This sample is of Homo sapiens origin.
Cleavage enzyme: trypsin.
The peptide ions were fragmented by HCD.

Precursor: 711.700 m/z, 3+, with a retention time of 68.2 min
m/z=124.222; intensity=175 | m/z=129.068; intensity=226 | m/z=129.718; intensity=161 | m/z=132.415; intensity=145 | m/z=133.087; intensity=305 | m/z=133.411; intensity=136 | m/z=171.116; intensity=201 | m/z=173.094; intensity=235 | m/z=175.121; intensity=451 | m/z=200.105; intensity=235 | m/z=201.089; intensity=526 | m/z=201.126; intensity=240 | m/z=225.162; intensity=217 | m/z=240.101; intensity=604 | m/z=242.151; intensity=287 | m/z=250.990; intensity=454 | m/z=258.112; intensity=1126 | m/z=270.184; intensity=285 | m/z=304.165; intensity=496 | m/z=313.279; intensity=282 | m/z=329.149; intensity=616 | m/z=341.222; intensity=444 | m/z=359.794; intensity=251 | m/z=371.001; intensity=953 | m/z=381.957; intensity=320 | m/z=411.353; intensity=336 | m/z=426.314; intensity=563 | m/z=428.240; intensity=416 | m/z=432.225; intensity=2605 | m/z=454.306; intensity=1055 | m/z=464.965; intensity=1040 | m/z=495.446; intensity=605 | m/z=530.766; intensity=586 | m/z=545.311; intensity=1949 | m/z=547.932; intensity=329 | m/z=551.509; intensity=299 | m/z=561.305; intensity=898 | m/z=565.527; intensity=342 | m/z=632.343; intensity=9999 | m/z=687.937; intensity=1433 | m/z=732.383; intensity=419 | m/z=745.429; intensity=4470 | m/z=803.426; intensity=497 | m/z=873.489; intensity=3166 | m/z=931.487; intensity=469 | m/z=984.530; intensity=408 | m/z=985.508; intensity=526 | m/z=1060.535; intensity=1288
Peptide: LGVALMM[+15.9949]AQEAEQISIQER
Estimated probability: 55%
Other possibilities: LGVALM[+15.9949]MAQEAEQISIQER [40%]
Too few site-determining ions to place the modification firmly.
Precursor neutral mass: 2132.078 Da
Interpreted peaks, assuming the first:
171.12	b2
173.09	internal-EA-CO
175.12	y1
200.11	internal-AQ
201.09	internal-EA
201.13	internal-IS
240.10	internal-QE-H2O
242.15	internal-QI
258.11	internal-QE
270.18	b3
304.17	y2
329.15	internal-AQE
341.22	b4
426.31	a5
428.24	y7-H2O++
432.23	y3
454.31	b5
545.31	y4
632.34	y5
732.38	b7
745.43	y6
803.43	b8
873.49	y7
931.49	b9
984.53	y8-H2O
985.51	y8-NH3
1060.54	b10